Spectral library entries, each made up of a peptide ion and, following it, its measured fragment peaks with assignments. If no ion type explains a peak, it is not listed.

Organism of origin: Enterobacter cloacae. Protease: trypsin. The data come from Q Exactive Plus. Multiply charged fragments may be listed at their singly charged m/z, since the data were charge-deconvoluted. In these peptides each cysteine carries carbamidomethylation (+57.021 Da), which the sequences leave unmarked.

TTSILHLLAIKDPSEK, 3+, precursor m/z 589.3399
BEGIN PEAKS
129.10 : 3352 "y1-H2O"
130.09 : 4695 "y1-NH3"
147.11 : 1755 "y1"
161.09 : 975 "int. TS-CO"
171.08 : 914 "int. TS-H2O"
173.13 : 1070 "int. SI-CO"
175.11 : 3772 "a2"
185.09 : 1109 "b2-H2O"
189.09 : 1180 "int. TS"
199.18 : 1672 "int. IL-CO"
201.12 : 771 "int. SI"
203.10 : 2585 "b2"
223.16 : 562 "int. LH-CO"
227.18 : 989 "int. IL"
251.15 : 1368 "int. LH"
258.15 : 654 "y2-H2O"
272.13 : 1033 "b3-H2O"
276.16 : 640 "y2"
284.16 : 4685 "int. TSI-H2O"
302.17 : 1934 "int. TSI"
363.19 : 550 "y3"
364.23 : 1671 "int. ILH"
442.23 : 744 "y4-H2O"
451.27 : 1155 "int. SILH"
460.24 : 10000 "y4"
575.27 : 1130 "y5"
703.37 : 1680 "y6"
816.44 : 1183 "y7"
887.48 : 2162 "y8"
888.50 : 917 "y8 isotope"
1000.57 : 3394 "y9"
1113.66 : 2313 "y10"
1250.71 : 2673 "y11"
1363.80 : 1322 "y12"
1563.91 : 4937 "y14"
1664.96 : 876 "y15"
END PEAKS
Chance of being right: 0.99

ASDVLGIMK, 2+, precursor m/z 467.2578
BEGIN PEAKS
72.08 : 7668 "imm(V)"
84.08 : 3029 "imm(K-NH3)"
86.10 : 10000 "imm(L/I)"
88.04 : 558 "imm(D)"
104.05 : 950 "imm(M)"
129.10 : 4960 "y1-H2O"
130.09 : 1618 "y1-NH3"
131.08 : 8083 "a2"
141.07 : 1545 "b2-H2O"
143.12 : 891 "int. LG-CO"
147.11 : 3434 "y1"
159.08 : 5489 "b2"
171.11 : 717 "int. LG"
175.07 : 607 "int. SD-CO"
185.17 : 472 "int. VL-CO"
187.11 : 2011 "int. DV-CO"
203.07 : 1262 "int. SD"
213.16 : 491 "int. VL"
215.10 : 875 "int. DV"
256.09 : 3454 "b3-H2O"
260.14 : 481 "y2-H2O"
270.18 : 529 "int. VLG"
274.10 : 3767 "b3"
278.15 : 5148 "y2"
284.20 : 1248 "int. LGI"
302.13 : 941 "int. SDV"
328.19 : 558 "int. DVL"
345.18 : 1048 "a4"
373.17 : 772 "b4"
385.21 : 3211 "int. DVLG"
391.24 : 1049 "y3"
448.26 : 5682 "y4"
561.34 : 8246 "y5"
660.41 : 3960 "y6"
775.44 : 7880 "y7"
862.47 : 3291 "y8"
END PEAKS
Chance of being right: 0.99

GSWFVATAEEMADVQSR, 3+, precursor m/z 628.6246
BEGIN PEAKS
143.12 : 533 "int. VA-CO"
145.10 : 748 "int. AT-CO"
155.08 : 597 "int. AT-H2O"
158.09 : 1160 "y1-NH3"
159.09 : 7043 "imm(W)"
171.11 : 522 "int. VA"
173.09 : 1038 "int. AT"
175.12 : 5952 "y1"
187.11 : 1612 "int. DV-CO"
201.09 : 1171 "int. AE"
215.10 : 862 "int. DV"
219.15 : 737 "int. FV-CO"
228.13 : 2337 "int. VQ"
247.14 : 537 "int. FV"
262.15 : 1046 "y2"
313.13 : 2310 "b3-H2O"
331.14 : 1065 "b3"
334.15 : 513 "int. WF"
390.21 : 2343 "y3"
450.21 : 735 "a4"
472.25 : 786 "y4-NH3"
478.21 : 497 "b4"
489.28 : 5330 "y4"
604.31 : 7481 "y5"
675.34 : 10000 "y6"
806.38 : 5523 "y7"
917.42 : 583 "y8-H2O"
935.43 : 4359 "y8"
1064.47 : 1745 "y9"
1135.50 : 1279 "y10"
1307.58 : 490 "y12"
END PEAKS
Chance of being right: 0.99

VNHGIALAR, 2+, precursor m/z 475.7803
BEGIN PEAKS
72.08 : 2861 "imm(V)"
86.10 : 1660 "imm(L/I)"
110.07 : 4076 "imm(H)"
112.09 : 751 "imm(R-NH3)"
158.09 : 1264 "y1-NH3"
175.12 : 3807 "y1"
197.09 : 417 "b2-NH3"
333.17 : 536 "b3-H2O"
334.15 : 656 "b3-NH3"
351.18 : 806 "b3"
359.24 : 457 "y3"
391.17 : 436 "b4-NH3"
422.21 : 543 "int. NHGI"
430.28 : 1587 "y4"
543.36 : 1286 "y5"
600.38 : 7466 "y6"
737.44 : 10000 "y7"
834.46 : 1499 "y8-NH3"
851.49 : 2097 "y8"
END PEAKS
Chance of being right: 0.99